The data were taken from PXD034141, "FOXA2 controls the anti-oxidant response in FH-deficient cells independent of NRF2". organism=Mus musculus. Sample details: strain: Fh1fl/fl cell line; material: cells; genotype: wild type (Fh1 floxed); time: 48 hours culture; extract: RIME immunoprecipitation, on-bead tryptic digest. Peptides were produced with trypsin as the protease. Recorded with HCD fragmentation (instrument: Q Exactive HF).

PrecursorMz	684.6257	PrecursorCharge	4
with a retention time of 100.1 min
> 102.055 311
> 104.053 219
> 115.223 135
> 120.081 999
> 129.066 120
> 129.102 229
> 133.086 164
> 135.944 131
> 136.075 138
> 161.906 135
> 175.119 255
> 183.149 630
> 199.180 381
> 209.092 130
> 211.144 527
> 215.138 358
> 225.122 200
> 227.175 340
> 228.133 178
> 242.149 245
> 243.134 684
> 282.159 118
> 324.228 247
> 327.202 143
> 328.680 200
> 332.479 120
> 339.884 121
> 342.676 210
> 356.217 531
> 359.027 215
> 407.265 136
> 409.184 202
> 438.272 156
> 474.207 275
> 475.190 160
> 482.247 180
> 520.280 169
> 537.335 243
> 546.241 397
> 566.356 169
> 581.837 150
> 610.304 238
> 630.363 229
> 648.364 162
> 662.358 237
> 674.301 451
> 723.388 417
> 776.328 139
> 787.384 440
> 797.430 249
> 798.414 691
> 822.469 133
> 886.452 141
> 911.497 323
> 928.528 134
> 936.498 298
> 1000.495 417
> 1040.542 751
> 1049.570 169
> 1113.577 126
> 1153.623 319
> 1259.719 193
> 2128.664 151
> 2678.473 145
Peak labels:
- imm E, 102.06
- imm M, 104.05
- y1, 175.12
- b2-NH3, 209.09
- int PLI, 324.23
- int LNV, 327.20
- b6-H2O(2+), 342.68
- int ILE, 356.22
- y3, 409.18
- int PLLN, 438.27
- b4-H2O, 474.21
- b4-NH3, 475.19
- y4-CH4SO, 482.25
- b9-H2O(2+), 520.28
- int PLLNV, 537.34
- y4, 546.24
- int PLILE, 566.36
- y5-CH4SO, 610.30
- y11-CH4SO(2+), 630.36
- y11(2+), 662.36
- y5, 674.30
- y6-CH4SO, 723.39
- y6, 787.38
- b7-H2O, 797.43
- b7-NH3, 798.41
- y7, 886.45
- b8-NH3, 911.50
- b8, 928.53
- y8-CH4SO, 936.50
- y8, 1000.50
- b9-NH3, 1040.54
- y9, 1113.58
- b10-NH3, 1153.62
- y11-CH4SO, 1259.72
Peptide call: QPEHPLILELLEPLLNVIQHSM[+15.9949]R
Estimated confidence: very likely, 90%
Next best: none
Chemical formula: C123H203N33O35S; Calculated mass: 2734.4840 Da; Precursor mass error: -3.8 ppm; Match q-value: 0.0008; Protein's organism: Mus musculus; Precursor neutral mass: 2734.474 Da